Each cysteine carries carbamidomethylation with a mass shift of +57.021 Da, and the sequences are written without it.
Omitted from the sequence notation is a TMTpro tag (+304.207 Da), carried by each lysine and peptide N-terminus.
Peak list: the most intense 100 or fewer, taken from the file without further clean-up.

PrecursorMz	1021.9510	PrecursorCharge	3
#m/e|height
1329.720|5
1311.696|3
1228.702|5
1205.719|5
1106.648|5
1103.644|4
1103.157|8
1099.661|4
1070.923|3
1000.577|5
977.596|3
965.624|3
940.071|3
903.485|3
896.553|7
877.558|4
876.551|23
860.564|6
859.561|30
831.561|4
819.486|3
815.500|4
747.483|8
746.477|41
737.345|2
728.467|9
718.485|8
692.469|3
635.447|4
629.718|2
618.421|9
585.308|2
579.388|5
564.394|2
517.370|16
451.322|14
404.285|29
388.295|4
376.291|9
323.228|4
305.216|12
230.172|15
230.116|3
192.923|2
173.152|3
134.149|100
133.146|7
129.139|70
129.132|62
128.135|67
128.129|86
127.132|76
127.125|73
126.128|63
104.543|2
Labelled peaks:
* 451.322 = y1 +K
* 579.388 = y2 +Q
* 692.469 = y3 +L
* 876.551 = y5 +PS
* 977.596 = y6 +T
* 1106.648 = y7 +E
* 1205.719 = y8 +V
* 896.553 = y11++ +PGK
* 940.071 = y12++ +S
* 1103.157 = y16++
* 404.285 = b1 +V
* 517.370 = b2 +I
* 618.421 = b3 +T
* 746.477 = b4 +Q
* 859.561 = b5 +I
* 728.467 = b4-H2O
* 376.291 = a1
* 718.485 = a4
* 230.116 = internal TQ
* 815.500 = internal PGKVE
* 305.216 = tag ion
* 126.128 = reporter ion
* 127.125 = reporter ion
* 127.132 = reporter ion
* 128.129 = reporter ion
* 128.135 = reporter ion
* 129.132 = reporter ion
* 129.139 = reporter ion
* 133.146 = reporter ion
* 134.149 = reporter ion
* 747.483 = b4 iso1
* 860.564 = b5 iso1
* 877.558 = y5 iso1
Assignment: VITQIPGATSPGKVETPSLQK (99%)
Mods: only the fixed ones
Calculated monoisotopic mass: 3062.8161 Da
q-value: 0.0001
Protein: G protein-regulated inducer of neurite outgrowth 1 (Gprin1, Q3UNH4)
Neutral mass: 3062.831 Da
Order not fixed by the main ion series: P6-T9, P11-K13, P17-S18

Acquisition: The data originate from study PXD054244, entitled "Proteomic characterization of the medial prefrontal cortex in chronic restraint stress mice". Origin (species): Mus musculus. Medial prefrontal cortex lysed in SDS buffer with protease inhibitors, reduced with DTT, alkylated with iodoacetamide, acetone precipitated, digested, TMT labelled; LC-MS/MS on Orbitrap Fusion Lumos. The sample: material: medial prefrontal cortex. Proteins were digested with trypsin. Source instrument: Orbitrap Fusion Lumos.